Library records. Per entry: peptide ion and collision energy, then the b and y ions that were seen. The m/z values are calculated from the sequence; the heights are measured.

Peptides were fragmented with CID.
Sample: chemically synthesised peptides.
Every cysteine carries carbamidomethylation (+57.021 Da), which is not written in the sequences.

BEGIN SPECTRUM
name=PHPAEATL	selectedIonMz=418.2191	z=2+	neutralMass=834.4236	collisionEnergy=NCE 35
m/z | Relative | annotation
----- | ----- | -----
132.1019 | 3000 | y1
233.1496 | 4500 | y2
235.1190 | 2700 | b2
266.6294 | 100 | b5++
302.1479 | 500 | b6++
304.1867 | 2000 | y3
352.6718 | 10000 | b7++
369.6927 | 300 | y7++
403.2088 | 2100 | b4
433.2293 | 500 | y4
504.2664 | 100 | y5
532.2514 | 3401 | b5
601.3192 | 2200 | y6
603.2885 | 6401 | b6
704.3362 | 9902 | b7
738.3781 | 700 | y7
END SPECTRUM

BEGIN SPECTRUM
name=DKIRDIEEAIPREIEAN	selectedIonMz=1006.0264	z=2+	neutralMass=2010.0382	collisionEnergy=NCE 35
m/z | Relative | annotation
----- | ----- | -----
513.3143 | 400 | b4
628.3413 | 900 | b5
718.8964 | 200 | b12++
741.4254 | 200 | b6
783.4177 | 600 | b13++
827.9234 | 200 | y14++
828.4210 | 900 | y7
839.9598 | 200 | b14++
870.4680 | 1200 | b7
884.4654 | 600 | y15++
904.4811 | 2000 | b15++
939.9996 | 10000 | b16++
941.5051 | 700 | y8
948.5129 | 4099 | y16++
999.5106 | 400 | b8
1012.5422 | 400 | y9
1070.5476 | 400 | b9
1141.5848 | 800 | y10
1183.6317 | 1400 | b10
1270.6273 | 200 | y11
1383.7114 | 900 | y12
1498.7384 | 300 | y13
END SPECTRUM

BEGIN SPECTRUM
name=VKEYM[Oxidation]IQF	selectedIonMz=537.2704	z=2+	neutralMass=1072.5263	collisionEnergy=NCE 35
m/z | Relative | annotation
----- | ----- | -----
166.0863 | 2600 | y1
228.1707 | 1500 | b2
260.6419 | 200 | b4++
294.1448 | 1801 | y2
334.1596 | 200 | b5++
357.2133 | 400 | b3
390.7017 | 1000 | b6++
407.2289 | 2100 | y3
454.7310 | 9600 | b7++
487.7362 | 200 | y7++
520.2766 | 2000 | b4
554.2643 | 900 | y4
667.3120 | 3401 | b5
717.3276 | 400 | y5
780.3961 | 5601 | b6
846.3702 | 2500 | y6
908.4546 | 10000 | b7
974.4652 | 100 | y7
END SPECTRUM

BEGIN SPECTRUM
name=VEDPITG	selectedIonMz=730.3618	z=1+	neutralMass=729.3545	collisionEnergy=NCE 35
m/z | Relative | annotation
----- | ----- | -----
229.1183 | 100 | b2
344.1452 | 200 | b3
387.2238 | 4500 | y4
441.1980 | 900 | b4
502.2508 | 5698 | y5
554.2820 | 6802 | b5
631.2933 | 100 | y6
655.3297 | 10000 | b6
END SPECTRUM